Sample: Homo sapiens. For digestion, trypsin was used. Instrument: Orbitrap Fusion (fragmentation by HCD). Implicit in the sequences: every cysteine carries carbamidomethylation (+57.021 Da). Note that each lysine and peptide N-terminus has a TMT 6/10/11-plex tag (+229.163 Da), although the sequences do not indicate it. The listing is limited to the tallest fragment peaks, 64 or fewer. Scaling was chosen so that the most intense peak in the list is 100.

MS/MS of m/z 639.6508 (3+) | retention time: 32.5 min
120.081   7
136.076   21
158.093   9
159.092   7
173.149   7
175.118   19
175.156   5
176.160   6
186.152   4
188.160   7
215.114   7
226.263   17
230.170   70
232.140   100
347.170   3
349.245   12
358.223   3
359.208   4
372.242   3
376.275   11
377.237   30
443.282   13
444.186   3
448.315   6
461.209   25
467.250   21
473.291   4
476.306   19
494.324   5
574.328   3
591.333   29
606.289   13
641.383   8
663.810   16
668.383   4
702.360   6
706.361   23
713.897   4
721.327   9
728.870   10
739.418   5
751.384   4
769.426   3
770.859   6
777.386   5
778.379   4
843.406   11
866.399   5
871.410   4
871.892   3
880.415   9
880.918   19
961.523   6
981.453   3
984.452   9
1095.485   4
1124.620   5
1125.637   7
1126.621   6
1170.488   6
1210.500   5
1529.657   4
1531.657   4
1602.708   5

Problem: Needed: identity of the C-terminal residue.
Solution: Arginine [R].

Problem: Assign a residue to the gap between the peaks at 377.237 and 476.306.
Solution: With a residue mass of 99.068, valine (V) matches the gap of 99.069.

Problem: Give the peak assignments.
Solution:
mz,ion
175.118,y1 +R
232.140,y2 +G
347.170,y3 +D
461.209,y4 +N
467.250,y6 2+ +KD
606.289,y8 2+ +YD
663.810,y9 2+ +D
721.327,y10 2+ +N[Deamidated]
770.859,y11 2+ +V
377.237,b1 +F
476.306,b2 +V
591.333,b3 +N[Deamidated]
706.361,b4 +D
984.452,b6 +YD
728.870,b8 2+ +KD
843.406,b10 2+ +ND
158.093,y1-NH3
215.114,y2-NH3
444.186,y4-NH3
777.386,b9-NH3 2+
349.245,a1
448.315,a2
473.291,internal DK
702.360,internal DKDN
751.384,internal DYDK
120.081,imm F
136.076,imm Y
230.170,whole tag

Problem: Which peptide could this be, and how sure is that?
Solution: FVN[Deamidated]DYDKDNDGR 99%

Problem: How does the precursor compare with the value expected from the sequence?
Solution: Theoretical m/z = 639.6512, thus error = -0.6 ppm.

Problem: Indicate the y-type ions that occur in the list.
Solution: y1, y2, y3, y4, y6, y8, y9, y10 and y11.

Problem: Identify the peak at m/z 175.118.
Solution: The peak at m/z 175.118 is y1: the last residue (R), charge 1+.

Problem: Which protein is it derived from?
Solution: Reticulocalbin-2 (RCN2, Q14257), residues 235 to 246.